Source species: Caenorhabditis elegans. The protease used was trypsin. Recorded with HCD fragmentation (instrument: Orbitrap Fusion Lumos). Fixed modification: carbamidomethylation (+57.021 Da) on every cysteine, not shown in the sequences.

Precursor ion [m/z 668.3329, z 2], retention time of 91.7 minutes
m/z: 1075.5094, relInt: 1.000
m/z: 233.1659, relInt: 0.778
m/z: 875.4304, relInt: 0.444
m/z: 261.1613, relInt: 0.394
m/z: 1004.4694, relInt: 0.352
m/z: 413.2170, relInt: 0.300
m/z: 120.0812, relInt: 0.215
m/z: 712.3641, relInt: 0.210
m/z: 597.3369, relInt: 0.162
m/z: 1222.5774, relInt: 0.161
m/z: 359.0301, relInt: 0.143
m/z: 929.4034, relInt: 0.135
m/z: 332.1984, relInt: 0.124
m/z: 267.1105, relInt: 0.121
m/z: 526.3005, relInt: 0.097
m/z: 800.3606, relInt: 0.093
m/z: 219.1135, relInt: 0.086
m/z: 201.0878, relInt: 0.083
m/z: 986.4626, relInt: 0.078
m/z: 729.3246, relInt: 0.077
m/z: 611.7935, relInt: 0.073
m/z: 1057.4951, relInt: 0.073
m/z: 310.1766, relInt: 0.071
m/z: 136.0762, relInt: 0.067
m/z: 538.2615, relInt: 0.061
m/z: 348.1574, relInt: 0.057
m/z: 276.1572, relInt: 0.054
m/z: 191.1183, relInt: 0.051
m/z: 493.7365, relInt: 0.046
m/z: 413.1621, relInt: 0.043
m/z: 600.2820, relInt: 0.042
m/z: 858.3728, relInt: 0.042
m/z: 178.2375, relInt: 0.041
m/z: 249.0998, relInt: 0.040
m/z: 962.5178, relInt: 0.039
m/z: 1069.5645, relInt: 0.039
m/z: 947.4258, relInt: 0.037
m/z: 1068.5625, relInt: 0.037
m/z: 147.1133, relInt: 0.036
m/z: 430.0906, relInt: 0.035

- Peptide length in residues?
  Length: 11 residues.

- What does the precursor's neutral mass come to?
  Using (m/z − 1.00728) × 2, the mass is 1334.651 Da.

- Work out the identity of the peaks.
  147.1133 [y1 +K] | 276.1572 [y2 +E] | 413.2170 [y3 +H] | 526.3005 [y4 +L] | 597.3369 [y5 +A] | 712.3641 [y6 +D] | 875.4304 [y7 +Y] | 1004.4694 [y8 +E] | 1075.5094 [y9 +A] | 538.2615 [y9 2+] | 1222.5774 [y10 +F] | 611.7935 [y10 2+] | 261.1613 [b2 +LF] | 332.1984 [b3 +A] | 986.4626 [y8-H2O] | 493.7365 [y8-H2O 2+] | 1057.4951 [y9-H2O] | 233.1659 [a2] | 191.1183 [internal-FA-CO] | 201.0878 [internal-AE] | 219.1135 [internal-FA] | 249.0998 [internal-HE-H2O] | 267.1105 [internal-HE] | 348.1574 [internal-FAE] | 120.0812 [imm F] | 136.0762 [imm Y]

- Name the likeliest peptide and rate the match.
  LFAEYDALHEK [0.99]

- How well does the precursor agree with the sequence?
  Calculated m/z: 668.3326; error: +0.4 ppm.

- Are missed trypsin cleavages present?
  None present.

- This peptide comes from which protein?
  AAA domain-containing protein (CELE_F45D11.14, Q9N5T2), residues 25 to 35 (shared; other genes: 1).